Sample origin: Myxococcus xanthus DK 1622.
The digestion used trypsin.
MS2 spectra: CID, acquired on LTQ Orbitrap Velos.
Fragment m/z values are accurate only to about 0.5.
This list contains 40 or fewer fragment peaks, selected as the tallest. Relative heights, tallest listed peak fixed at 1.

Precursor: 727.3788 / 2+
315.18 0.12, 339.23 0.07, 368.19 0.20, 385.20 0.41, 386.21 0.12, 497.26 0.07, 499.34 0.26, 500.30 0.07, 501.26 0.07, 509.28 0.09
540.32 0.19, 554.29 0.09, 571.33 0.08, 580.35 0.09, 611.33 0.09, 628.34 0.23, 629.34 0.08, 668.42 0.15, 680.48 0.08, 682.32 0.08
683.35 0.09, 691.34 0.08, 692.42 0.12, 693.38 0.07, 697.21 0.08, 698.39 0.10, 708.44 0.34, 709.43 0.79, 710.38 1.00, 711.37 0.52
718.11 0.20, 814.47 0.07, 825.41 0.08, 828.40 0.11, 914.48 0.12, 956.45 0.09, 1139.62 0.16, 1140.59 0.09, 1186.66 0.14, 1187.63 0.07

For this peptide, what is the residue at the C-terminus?
Lysine, symbol K.

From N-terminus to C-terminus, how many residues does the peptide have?
Peptide length = 14 residues.

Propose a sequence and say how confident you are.
IAAELQC(+57.02)QPGAPAK
Certainty: confident

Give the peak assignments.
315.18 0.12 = y3, 339.23 0.07 = unassigned, 368.19 0.20 = y4-H2O, 385.20 0.41 = b4, 386.21 0.12 = y4, 497.26 0.07 = unassigned, 499.34 0.26 = unassigned, 500.30 0.07 = unassigned, 501.26 0.07 = unassigned, 509.28 0.09 = unassigned
540.32 0.19 = y6, 554.29 0.09 = unassigned, 571.33 0.08 = unassigned, 580.35 0.09 = unassigned, 611.33 0.09 = unassigned, 628.34 0.23 = unassigned, 629.34 0.08 = unassigned, 668.42 0.15 = y7, 680.48 0.08 = unassigned, 682.32 0.08 = unassigned
683.35 0.09 = unassigned, 691.34 0.08 = unassigned, 692.42 0.12 = unassigned, 693.38 0.07 = unassigned, 697.21 0.08 = unassigned, 698.39 0.10 = unassigned, 708.44 0.34 = unassigned, 709.43 0.79 = unassigned, 710.38 1.00 = unassigned, 711.37 0.52 = unassigned
718.11 0.20 = unassigned, 814.47 0.07 = unassigned, 825.41 0.08 = unassigned, 828.40 0.11 = y8, 914.48 0.12 = b8, 956.45 0.09 = y9, 1139.62 0.16 = b11, 1140.59 0.09 = b11 13C, 1186.66 0.14 = unassigned, 1187.63 0.07 = unassigned

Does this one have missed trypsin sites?
No missed cleavages.